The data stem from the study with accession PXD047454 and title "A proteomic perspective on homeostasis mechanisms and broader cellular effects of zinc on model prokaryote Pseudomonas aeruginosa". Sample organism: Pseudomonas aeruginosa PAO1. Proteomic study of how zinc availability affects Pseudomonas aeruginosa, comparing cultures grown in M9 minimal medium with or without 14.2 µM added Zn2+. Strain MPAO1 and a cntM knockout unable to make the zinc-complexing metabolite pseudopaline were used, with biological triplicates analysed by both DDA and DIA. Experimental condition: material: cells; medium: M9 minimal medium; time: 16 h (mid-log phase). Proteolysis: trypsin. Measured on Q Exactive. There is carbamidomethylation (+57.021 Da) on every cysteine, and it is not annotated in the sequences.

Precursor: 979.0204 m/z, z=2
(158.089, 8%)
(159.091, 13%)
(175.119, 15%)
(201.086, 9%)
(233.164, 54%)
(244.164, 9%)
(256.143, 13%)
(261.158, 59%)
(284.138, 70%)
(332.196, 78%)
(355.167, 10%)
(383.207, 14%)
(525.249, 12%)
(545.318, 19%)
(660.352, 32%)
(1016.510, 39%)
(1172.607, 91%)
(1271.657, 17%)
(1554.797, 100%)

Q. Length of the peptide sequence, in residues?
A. A total of 17 residues.

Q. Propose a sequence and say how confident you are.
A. FLAAPWVGVLQDDAWLR 99%

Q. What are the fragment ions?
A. [(159.091, "Imm-W"), (175.119, "y1"), (233.164, "a2"), (256.143, "int PW-CO"), (261.158, "b2"), (284.138, "int PW"), (332.196, "b3"), (383.207, "int PWV"), (545.318, "y4"), (660.352, "y5"), (1016.510, "y8"), (1172.607, "y10"), (1271.657, "y11"), (1554.797, "y13")]

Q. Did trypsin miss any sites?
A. There are none.

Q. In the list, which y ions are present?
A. y1, y4, y5, y8, y10, y11 and y13.